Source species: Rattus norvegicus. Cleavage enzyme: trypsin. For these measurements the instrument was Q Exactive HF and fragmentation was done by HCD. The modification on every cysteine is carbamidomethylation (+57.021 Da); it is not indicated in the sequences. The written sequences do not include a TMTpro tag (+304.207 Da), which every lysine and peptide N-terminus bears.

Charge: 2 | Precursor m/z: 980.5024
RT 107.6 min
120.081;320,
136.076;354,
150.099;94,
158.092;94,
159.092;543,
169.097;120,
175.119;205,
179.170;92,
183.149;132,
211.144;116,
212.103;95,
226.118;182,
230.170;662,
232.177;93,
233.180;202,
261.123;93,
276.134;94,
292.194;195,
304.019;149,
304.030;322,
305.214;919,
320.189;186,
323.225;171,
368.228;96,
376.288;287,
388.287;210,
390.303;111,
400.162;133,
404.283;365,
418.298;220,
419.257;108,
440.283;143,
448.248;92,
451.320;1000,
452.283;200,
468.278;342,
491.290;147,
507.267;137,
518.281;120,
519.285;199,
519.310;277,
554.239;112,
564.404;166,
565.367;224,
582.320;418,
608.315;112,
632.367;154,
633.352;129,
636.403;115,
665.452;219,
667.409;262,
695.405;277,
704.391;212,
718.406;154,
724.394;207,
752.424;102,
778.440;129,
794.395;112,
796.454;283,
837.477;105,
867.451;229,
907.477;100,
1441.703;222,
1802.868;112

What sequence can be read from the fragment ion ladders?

Precursor m/z 980.5024, charge 2+, neutral mass 1958.990 Da.

y series (read from the C-terminus; start 19.018, water plus a proton):
y1 175.119: +156.101 = R
y? 507.267: +332.148 = a gap of unknown composition
y? 608.315: +101.048 = T
y? 794.395: +186.080 = W
y? 907.477: +113.082 = L/I
y? 1441.703: +534.226 = a gap of unknown composition
Delta (MH+ - last y): 518.29 = a gap that fits D + V, after taking off the terminal +304.21 (order open)

b ladder, read from the N-terminal end, beginning with a proton (1.007):
b1 404.283: +403.276 = V with the terminal +304.21
b2 519.310: +115.027 = D
b3 633.352: +114.042 = N
b4 704.391: +71.039 = A
b5 867.451: +163.060 = Y

b 867.451 plus y 907.477 differs from the neutral mass plus two protons by 186.08 = W

The steps fix VDNAYWLWT[332.148 Da]R, where a mass stands for residues that they leave open. Each L may be isoleucine.

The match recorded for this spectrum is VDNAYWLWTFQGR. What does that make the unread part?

FQG accounts for the 332.148 gap (calc. 332.148).
Calculated mass 1958.996 Da; observed 1958.990 Da.

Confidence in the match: 99%
What each peak is: 305.214 whole tag, 159.092 imm W, 404.283 b1, 136.076 imm Y, 120.081 imm F, 376.288 a1, 519.310 b2, 867.451 b5, 1441.703 y11, 704.391 b4, 175.119 y1, 507.267 y4, 633.352 b3, 608.315 y5, 794.395 y6, 907.477 y7, 158.092 y1-NH3